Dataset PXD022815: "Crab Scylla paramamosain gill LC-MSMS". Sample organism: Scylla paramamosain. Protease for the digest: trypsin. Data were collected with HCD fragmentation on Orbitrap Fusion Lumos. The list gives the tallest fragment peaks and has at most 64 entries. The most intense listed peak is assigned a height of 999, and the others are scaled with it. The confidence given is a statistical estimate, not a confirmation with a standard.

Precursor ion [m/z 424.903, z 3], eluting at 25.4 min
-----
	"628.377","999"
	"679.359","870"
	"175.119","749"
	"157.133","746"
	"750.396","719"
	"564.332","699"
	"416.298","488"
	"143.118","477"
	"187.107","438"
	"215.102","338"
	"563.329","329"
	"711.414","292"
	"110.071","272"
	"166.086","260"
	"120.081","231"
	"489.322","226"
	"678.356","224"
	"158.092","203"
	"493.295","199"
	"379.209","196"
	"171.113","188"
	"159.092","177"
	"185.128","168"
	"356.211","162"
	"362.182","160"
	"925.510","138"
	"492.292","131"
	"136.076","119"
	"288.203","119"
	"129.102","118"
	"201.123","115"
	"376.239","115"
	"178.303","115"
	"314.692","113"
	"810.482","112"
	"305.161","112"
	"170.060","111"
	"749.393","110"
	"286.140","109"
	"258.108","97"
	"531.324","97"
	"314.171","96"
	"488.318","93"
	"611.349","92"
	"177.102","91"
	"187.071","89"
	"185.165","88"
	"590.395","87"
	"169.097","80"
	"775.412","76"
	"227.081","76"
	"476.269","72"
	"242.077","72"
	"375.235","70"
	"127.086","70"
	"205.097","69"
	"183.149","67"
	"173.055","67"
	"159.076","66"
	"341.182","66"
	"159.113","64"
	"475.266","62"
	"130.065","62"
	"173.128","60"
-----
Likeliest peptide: ALVDVM[Oxidation]PDKLR - 0.99
Mods: oxidation on M6
Molecular formula: C55H97N15O17S
Backbone bonds with an ion: 7 of 10
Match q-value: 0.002
Residues whose order the peaks leave open: A1-L2, V3-V5
Marked peaks:
157.133,a2
158.092,y1-NH3
175.119,y1
185.128,b2
288.203,y2
314.171,internal-VDV
314.692,y5²⁺
341.182,internal-PDK
379.209,y6-H2O²⁺
416.298,y3
531.324,y4
611.349,y5-NH3
628.377,y5
711.414,y6-CH4SO
775.412,y6
810.482,y7-CH4SO
925.510,y8-CH4SO